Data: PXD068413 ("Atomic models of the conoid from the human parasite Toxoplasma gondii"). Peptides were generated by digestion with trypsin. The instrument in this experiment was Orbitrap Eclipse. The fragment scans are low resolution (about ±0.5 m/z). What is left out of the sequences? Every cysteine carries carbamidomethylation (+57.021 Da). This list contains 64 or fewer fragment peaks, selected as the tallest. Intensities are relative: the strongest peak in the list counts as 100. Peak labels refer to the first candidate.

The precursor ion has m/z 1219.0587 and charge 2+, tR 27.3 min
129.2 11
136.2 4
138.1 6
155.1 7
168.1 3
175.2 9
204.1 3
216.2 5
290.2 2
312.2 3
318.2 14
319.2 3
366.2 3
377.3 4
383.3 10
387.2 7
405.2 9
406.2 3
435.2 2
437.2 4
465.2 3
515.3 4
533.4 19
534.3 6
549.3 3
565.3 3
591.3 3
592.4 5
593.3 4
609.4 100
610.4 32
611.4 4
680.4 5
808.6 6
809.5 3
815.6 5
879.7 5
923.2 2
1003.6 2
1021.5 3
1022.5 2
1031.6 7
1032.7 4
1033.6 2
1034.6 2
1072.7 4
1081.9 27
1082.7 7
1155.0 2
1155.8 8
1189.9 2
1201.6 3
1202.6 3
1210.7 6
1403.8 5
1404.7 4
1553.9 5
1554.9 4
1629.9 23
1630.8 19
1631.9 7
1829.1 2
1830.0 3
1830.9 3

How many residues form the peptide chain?
22 amino acid residues.

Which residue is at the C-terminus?
The residue is arginine (R).

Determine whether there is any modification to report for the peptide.
No, none.

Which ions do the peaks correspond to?
175.2 = y1, 312.2 = y2, 383.3 = y3, 609.4 = y5, 1031.6 = y9, 1403.8 = y13, 1629.9 = y15, 815.6 = y15++, 879.7 = y16++, 923.2 = y17++, 1081.9 = y20++, 1155.0 = y21++, 680.4 = b6, 808.6 = b7, 1829.1 = b17, 366.2 = y3-NH3, 591.3 = y5-H2O, 592.4 = y5-NH3, 565.3 = a5, 136.2 = Y immonium, 610.4 = y5 M+1, 809.5 = b7 M+1, 1032.7 = y9 M+1, 1404.7 = y13 M+1, 1630.8 = y15 M+1

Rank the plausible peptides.
KFPGYSKPEGEGEGSYDPEAHR (prob. 99%)

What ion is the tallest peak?
Identity of m/z 609.4: y5 - the last 5 residues (PEAHR), charge 1+.

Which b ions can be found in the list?
b6, b7 and b17.

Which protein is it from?
Ribosomal protein RPL5 (RPL5, A0A125YYH8), residues 178 to 199.

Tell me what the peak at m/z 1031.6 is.
The identity of the m/z 1031.6 peak is y9: the last 9 residues (GSYDPEAHR), charge 1+.